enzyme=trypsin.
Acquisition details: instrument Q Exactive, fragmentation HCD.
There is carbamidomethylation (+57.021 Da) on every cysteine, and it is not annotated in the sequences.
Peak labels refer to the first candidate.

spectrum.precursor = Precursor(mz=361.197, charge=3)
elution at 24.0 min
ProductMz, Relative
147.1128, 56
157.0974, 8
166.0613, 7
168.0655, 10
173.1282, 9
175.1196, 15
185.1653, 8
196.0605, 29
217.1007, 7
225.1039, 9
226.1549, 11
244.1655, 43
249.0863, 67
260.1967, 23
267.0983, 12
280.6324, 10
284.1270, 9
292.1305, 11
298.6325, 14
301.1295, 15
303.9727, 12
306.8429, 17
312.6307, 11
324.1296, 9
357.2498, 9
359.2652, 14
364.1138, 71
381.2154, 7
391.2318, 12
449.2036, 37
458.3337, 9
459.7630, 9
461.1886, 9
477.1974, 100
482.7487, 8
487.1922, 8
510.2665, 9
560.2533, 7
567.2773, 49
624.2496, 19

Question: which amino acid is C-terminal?
Lysine, i.e. K.

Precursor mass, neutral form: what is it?
The m/z less the proton mass (1.00728), all multiplied by 3, is 1080.569 Da.

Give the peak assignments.
  147.1128 y1
  260.1967 y2
  301.1295 b2
  306.8429 y8^3
  312.6307 b5^2
  324.1296 HAD internal
  359.2652 y3
  391.2318 y7^2
  458.3337 y4
  459.7630 y8^2
  461.1886 HADH internal
  487.1922 b4
  624.2496 b5

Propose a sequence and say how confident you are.
1. YHADHVVLK 99%